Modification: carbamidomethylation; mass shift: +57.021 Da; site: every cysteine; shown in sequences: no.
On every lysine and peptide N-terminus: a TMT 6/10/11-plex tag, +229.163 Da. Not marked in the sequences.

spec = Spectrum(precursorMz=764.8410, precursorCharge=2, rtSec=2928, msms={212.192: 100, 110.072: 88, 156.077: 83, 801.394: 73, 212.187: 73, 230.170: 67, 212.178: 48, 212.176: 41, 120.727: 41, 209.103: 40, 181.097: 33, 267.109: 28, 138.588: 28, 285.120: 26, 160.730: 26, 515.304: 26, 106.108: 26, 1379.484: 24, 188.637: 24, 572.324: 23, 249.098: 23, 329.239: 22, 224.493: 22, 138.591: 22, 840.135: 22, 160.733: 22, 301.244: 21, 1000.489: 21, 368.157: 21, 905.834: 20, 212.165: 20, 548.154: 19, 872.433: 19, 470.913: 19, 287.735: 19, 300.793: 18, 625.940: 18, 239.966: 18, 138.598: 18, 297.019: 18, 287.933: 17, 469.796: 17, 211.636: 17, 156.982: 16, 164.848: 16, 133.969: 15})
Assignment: VEGGGGDAQPM(ox)EH (80%); VEGGGGDAQP(ox)MEH (5%)
The peaks do not settle the modification site.
Protein match: RuvB-like helicase 2 (rept, Q9V3K3)
Observed mass: 1527.667 Da
Annotated peaks (best match): 110.072 = imm. H, 156.077 = y1, 230.170 = cleaved tag, 267.109 = y2-H2O, 285.120 = y2, 301.244 = a1, 329.239 = b1, 368.157 = y3-CH4SO, 515.304 = b3, 572.324 = b4, 801.394 = b7, 872.433 = b8, 1000.489 = b9

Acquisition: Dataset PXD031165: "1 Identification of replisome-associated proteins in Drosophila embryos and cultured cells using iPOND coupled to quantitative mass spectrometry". Sample organism: Drosophila melanogaster. Experimental condition: material: whole embryos; time: 3-5 h after egg laying (post-MZT); extract: iPOND streptavidin pull-down of EdU-labelled nascent chromatin; multiplexed conditions: EdU pulse and thymidine chase replicates. Protease for the digest: trypsin. Fragmentation: HCD.